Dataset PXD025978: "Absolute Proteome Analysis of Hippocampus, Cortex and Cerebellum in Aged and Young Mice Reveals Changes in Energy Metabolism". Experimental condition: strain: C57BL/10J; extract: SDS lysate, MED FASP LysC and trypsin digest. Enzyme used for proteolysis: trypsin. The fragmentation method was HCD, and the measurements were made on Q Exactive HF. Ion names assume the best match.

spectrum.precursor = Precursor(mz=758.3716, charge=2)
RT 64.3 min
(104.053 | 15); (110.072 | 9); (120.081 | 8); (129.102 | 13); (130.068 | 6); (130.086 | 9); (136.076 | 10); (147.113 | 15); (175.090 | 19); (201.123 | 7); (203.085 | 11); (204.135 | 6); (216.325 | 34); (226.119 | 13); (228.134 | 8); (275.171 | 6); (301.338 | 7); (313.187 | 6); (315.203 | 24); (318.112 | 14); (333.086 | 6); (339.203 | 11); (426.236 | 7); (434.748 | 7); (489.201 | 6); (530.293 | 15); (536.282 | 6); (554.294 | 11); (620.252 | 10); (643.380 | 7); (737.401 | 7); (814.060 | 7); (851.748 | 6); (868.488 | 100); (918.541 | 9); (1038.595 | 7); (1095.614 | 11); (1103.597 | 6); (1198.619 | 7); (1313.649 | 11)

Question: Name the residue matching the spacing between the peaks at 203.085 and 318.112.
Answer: The step is 115.027; aspartate (D) has residue mass 115.027 and matches it.

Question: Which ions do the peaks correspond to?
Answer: 104.053 imm. M; 129.102 y1-H2O; 130.086 y1-NH3; 147.113 y1; 175.090 a2; 201.123 y2-NH3; 203.085 b2; 226.119 PQ internal; 228.134 GGL internal; 315.203 y3; 318.112 b3; 333.086 DCGG internal; 339.203 LPQ internal; 426.236 y4-NH3; 434.748 y8++; 530.293 y5; 554.294 PQISQ internal; 643.380 y6; 868.488 y8; 1038.595 y10; 1095.614 y11; 1198.619 y12; 1313.649 y13

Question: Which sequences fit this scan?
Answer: MADCGGLPQISQPAK, near certain

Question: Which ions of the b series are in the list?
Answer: b2 and b3.

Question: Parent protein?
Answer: Protein NDRG1 (Ndrg1, Q62433), residues 286 to 300.